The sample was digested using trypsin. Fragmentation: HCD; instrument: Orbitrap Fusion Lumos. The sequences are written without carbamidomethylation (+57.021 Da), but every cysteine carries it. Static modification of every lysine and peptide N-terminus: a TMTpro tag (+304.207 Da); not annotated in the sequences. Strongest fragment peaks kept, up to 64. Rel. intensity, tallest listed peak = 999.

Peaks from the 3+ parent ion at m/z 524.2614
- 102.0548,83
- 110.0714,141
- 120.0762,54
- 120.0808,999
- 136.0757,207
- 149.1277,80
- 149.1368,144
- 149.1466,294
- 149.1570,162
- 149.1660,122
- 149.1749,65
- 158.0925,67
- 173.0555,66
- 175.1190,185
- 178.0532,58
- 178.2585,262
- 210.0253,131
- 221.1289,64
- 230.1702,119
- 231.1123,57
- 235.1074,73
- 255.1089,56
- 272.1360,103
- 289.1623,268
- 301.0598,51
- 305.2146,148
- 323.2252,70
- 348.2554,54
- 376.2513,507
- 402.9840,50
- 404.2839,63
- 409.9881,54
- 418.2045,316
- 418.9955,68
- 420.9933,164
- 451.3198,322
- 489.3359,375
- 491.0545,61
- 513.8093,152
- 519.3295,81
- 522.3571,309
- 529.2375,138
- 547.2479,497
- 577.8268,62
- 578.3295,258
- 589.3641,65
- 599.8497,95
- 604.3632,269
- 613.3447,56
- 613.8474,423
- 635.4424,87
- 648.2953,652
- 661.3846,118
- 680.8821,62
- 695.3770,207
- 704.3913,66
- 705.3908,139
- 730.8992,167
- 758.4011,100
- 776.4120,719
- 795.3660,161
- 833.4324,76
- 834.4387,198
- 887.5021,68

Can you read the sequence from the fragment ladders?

The precursor's neutral mass is 1569.762 Da, given m/z 524.2614 and charge 3+.

y ladder, read from the C-terminal end, beginning with water plus a proton (19.018):
y1 175.1190: +156.1012 = R
y2 289.1623: +114.0433 = N
y3 418.2045: +129.0422 = E
y4 547.2479: +129.0434 = E
y5 648.2953: +101.0474 = T
y6 795.3660: +147.0707 = F
Step from the last y ion to MH+: 775.40 = an unread stretch

b ladder (N-terminus first), start = proton (1.007):
b1 376.2513: +375.2440 = A with the terminal +304.21
b2 489.3359: +113.0846 = L/I
b3 604.3632: +115.0273 = D
b4 661.3846: +57.0214 = G
b5 776.4120: +115.0274 = D

We match the spectrum to ALDGDFTEENR, calculated mass 1569.760 Da. The steps do not tell L from I, so the letters chosen there are not shown by the ladders.

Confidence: 99%
Assigned peaks:
m/z 120.0808: imm(F)
m/z 776.4120: b5
m/z 648.2953: y5
m/z 376.2513: b1
m/z 547.2479: y4
m/z 489.3359: b2
m/z 418.2045: y3
m/z 604.3632: b3
m/z 289.1623: y2
m/z 175.1190: y1
m/z 795.3660: y6
m/z 305.2146: whole tag
m/z 529.2375: y4-H2O
m/z 661.3846: b4
m/z 272.1360: y2-NH3
m/z 758.4011: b5-H2O
m/z 102.0548: imm(E)
m/z 158.0925: y1-NH3
m/z 173.0555: int(DG)
m/z 348.2554: a1